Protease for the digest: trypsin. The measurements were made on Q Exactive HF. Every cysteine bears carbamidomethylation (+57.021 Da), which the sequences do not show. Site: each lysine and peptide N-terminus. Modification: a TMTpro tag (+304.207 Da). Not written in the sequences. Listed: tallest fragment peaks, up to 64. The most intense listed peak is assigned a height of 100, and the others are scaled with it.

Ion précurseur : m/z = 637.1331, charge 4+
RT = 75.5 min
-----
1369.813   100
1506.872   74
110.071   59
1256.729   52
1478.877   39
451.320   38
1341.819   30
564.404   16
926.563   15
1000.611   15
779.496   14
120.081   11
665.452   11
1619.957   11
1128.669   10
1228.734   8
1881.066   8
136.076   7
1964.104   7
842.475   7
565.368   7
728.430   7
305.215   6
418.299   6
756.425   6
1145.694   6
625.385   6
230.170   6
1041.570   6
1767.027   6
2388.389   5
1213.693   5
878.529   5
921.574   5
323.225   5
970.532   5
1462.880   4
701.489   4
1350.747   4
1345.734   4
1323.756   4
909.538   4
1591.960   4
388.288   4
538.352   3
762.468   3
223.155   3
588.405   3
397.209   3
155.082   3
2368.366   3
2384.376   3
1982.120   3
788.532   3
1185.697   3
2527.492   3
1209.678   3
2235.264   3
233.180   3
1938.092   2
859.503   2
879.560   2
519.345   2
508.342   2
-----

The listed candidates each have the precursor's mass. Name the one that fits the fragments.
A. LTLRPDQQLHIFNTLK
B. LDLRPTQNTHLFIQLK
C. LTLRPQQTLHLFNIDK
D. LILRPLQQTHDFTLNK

A, sequence LTLRPDQQLHIFNTLK.

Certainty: very high
Peak assignments: 1369.813 [b9]; 1506.872 [b10]; 110.071 [Imm-H]; 1256.729 [b8]; 1478.877 [a10]; 451.320 [y1]; 1341.819 [a9]; 564.404 [y2]; 926.563 [y5]; 1000.611 [b6]; 779.496 [y4]; 120.081 [Imm-F]; 665.452 [y3]; 1619.957 [b11]; 1128.669 [b7]; 1228.734 [a8]; 1881.066 [b13]; 1964.104 [b14-H2O]; 305.215 [whole tag]; 418.299 [b1]; 1767.027 [b12]; 909.538 [y5-NH3]; 1591.960 [a11]; 762.468 [y4-NH3]; 1982.120 [b14]; 788.532 [b4]; 519.345 [b2]